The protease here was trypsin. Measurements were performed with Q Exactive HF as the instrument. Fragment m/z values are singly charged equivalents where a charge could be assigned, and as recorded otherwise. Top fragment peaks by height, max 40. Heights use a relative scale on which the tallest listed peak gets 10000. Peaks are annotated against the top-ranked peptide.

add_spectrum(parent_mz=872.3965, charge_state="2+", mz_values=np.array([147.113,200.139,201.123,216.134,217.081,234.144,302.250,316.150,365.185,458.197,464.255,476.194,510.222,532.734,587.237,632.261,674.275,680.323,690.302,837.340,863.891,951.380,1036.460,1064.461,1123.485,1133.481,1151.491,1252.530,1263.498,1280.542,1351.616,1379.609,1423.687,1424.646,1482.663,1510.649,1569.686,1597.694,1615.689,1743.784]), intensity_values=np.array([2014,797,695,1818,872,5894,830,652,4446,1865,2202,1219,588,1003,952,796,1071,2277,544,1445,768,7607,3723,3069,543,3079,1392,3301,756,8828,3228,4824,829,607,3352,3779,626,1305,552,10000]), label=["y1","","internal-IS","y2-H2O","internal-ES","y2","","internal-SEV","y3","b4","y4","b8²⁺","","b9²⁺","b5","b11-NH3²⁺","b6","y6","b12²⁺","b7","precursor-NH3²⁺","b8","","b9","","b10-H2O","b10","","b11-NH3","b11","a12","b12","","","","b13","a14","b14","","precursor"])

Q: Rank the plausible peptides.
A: GREDESYNISEVMSK
Chance of being right: 99%